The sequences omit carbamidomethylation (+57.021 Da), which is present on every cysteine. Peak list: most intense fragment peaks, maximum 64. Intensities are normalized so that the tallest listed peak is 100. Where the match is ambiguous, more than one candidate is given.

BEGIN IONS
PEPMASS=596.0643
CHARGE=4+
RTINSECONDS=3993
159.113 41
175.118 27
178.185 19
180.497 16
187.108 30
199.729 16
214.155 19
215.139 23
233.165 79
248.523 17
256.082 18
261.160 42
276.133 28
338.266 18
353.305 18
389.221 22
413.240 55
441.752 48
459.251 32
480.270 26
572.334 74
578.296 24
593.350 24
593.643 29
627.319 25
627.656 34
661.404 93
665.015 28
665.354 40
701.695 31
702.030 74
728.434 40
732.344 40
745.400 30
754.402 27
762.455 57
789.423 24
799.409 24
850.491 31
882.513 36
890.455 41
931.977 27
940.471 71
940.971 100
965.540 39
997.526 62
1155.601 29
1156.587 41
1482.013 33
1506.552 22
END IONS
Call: IFQITSNAHTLTGDGPGVLFHR
Estimated confidence: firm
Modified residues: none
Molecular formula: C107H165N31O31
Error: -0.3 ppm
Bonds covered: 13 of 21
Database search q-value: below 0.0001
From protein: Succinate dehydrogenase flavoprotein subunit (sdhA, A0A0D8FVX5)
Protein's organism: Ferrimicrobium acidiphilum
Neutral mass: 2380.228 Da
Stretches of unproven order: I1-F2, S6-N7, A8-L11, T12-G13, G17-V18, F20-H21
Peaks accounted for:
175.118: y1
215.139: int. IT
233.165: a2
261.160: b2
276.133: int. FQ
389.221: b3
413.240: y7^2+
441.752: y8^2+
459.251: y3
572.334: y4
578.296: y11^2+
593.643: y17^3+
627.319: y18^3+
627.656: y18^3+ iso1
665.015: y19^3+
665.354: y19^3+ iso1
728.434: y6
789.423: y15^2+
931.977: y18-NH3^2+
940.471: y18^2+
940.971: y18^2+ iso1
997.526: y9
1155.601: y11

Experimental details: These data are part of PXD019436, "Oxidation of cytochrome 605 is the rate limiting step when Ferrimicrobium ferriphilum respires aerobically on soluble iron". The sample was obtained from Ferrimicrobium acidiphilum DSM 19497. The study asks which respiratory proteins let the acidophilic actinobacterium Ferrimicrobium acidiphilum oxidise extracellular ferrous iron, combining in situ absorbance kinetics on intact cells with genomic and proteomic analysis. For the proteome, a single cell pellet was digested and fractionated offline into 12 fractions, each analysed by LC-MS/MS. Recorded for this sample: strain: DSM 19497; material: cells. enzyme=trypsin. MS2 spectra: HCD, acquired on Orbitrap Fusion.